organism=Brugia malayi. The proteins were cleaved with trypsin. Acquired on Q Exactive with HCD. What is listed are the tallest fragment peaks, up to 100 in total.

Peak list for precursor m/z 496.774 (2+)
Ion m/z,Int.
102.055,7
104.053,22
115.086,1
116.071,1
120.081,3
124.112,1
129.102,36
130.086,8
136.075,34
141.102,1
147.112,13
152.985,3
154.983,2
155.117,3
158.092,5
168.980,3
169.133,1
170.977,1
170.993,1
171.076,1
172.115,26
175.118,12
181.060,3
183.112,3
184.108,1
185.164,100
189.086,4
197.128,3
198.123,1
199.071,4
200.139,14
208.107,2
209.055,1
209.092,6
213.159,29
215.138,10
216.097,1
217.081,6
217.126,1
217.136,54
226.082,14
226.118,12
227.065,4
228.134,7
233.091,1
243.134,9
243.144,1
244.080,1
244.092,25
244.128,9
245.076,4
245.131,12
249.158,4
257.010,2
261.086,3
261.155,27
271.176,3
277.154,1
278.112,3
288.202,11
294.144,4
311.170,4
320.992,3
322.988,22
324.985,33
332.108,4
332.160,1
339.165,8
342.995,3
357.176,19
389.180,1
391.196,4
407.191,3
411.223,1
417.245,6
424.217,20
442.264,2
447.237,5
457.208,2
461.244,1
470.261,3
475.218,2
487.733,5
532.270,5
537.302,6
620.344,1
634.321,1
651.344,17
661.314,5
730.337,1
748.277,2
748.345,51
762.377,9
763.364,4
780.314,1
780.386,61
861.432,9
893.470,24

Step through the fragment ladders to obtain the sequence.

Precursor record: m/z 496.774 | charge 2+ | neutral mass 991.533 Da.

Here is the y series, read from the C-terminus and starting from water plus a proton (19.018):
y1 147.112: +128.094 = K
y2 261.155: +114.043 = N
y3 424.217: +163.062 = Y
y4 537.302: +113.085 = L/I
y5 651.344: +114.042 = N
y6 780.386: +129.042 = E
y7 893.470: +113.084 = L/I
Gap from the last y ion to MH+: 99.07 = V

Peptide match VLENLYNK; calc. mass 991.534 Da. Note that the steps do not separate L from I.

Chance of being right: 0.99
Peak identities: immonium E = 102.055, y1-H2O = 129.102, y1-NH3 = 130.086, immonium Y = 136.075, y1 = 147.112, a2 = 185.164, b2 = 213.159, y2-H2O = 243.144, y2-NH3 = 244.128, y2 = 261.155, int LEN-H2O = 339.165, int LEN = 357.176, int NLY = 391.196, y3-NH3 = 407.191, y3 = 424.217, y7++ = 447.237, int LENL = 470.261, y4 = 537.302, y5-NH3 = 634.321, y5 = 651.344, y6-H2O = 762.377, y6-NH3 = 763.364, y6 = 780.386, y7 = 893.470